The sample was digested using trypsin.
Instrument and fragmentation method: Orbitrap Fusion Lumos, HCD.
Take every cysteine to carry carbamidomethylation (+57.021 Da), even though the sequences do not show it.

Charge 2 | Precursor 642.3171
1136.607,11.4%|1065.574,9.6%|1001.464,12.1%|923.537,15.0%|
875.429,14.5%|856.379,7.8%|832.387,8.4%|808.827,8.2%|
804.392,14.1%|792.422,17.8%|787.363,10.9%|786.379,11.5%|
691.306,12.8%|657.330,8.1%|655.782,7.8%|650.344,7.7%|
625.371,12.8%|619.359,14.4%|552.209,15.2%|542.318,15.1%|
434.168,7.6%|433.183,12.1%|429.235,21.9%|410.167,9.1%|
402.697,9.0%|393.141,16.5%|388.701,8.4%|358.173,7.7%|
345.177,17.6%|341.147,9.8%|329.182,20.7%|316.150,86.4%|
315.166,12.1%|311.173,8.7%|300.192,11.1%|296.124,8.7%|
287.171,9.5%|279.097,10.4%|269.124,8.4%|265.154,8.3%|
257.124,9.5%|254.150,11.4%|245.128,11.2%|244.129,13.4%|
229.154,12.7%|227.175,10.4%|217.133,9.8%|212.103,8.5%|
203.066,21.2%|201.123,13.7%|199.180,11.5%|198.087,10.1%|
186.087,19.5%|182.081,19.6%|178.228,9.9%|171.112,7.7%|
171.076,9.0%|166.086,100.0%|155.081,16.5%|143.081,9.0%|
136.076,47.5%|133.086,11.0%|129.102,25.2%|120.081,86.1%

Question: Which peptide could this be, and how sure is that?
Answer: ANATEFGLASGVF
Confidence: 99%

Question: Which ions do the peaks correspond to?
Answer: 166.086 -> y1+, 265.154 -> y2+, 650.344 -> y7+, 186.087 -> b2+, 257.124 -> b3+, 358.173 -> b4+, 691.306 -> b7+, 804.392 -> b8+, 875.429 -> b9+, 341.147 -> b4-NH3+, 786.379 -> b8-H2O+, 787.363 -> b8-NH3+, 1001.464 -> b11-H2O+, 244.129 -> int(SGV), 315.166 -> int(ASGV), 329.182 -> int(GLAS), 120.081 -> imm(F)

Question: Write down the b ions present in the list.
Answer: b2, b3, b4, b7, b8 and b9.

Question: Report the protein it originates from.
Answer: Cytosolic 10-formyltetrahydrofolate dehydrogenase (ALDH1L1, O75891), residues 827 to 839.